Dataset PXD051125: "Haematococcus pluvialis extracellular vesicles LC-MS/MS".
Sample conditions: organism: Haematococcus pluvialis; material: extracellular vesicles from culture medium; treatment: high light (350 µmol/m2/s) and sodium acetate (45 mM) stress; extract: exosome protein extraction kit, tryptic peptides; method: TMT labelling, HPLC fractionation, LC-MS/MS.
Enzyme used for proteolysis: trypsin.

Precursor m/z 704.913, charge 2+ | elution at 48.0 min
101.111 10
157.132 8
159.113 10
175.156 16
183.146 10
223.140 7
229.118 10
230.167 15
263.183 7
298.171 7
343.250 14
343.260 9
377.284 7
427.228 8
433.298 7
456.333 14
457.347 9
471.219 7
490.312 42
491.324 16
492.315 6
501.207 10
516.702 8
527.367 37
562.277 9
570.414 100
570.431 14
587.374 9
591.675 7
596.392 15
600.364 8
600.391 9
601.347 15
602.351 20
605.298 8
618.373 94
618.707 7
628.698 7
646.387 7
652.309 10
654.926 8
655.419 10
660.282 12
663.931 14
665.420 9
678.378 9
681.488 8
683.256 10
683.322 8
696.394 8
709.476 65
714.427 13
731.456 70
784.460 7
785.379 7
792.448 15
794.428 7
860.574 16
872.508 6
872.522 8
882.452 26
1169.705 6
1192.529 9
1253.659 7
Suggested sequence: [TMT6plex]-ILAC[Trioxidation]LQGGK[TMT6plex]
Reliability: highly likely, 90%
Modifications: a TMT 6/10/11-plex tag on the N-terminus, trioxidation on C4 and a TMT 6/10/11-plex tag on K9
Monoisotopic mass: 1407.8161 Da
Intensity explained: 38%
Bonds covered: 7 of 8
Protein: Obg-like ATPase 1 (HaLaN_17366, A0A699ZNF0)
Marked peaks: 230.167 (cleaved tag); 343.250 (b_1); 433.298 (y_2); 456.333 (b_2); 490.312 (y_3); 527.367 (b_3); 600.364 (y_4-H2O); 601.347 (y_4-NH3); 618.373 (y_4); 678.378 (b_4); 696.394 (prec-NH3 2+); 714.427 (y_5-NH3); 731.456 (y_5); 882.452 (y_6)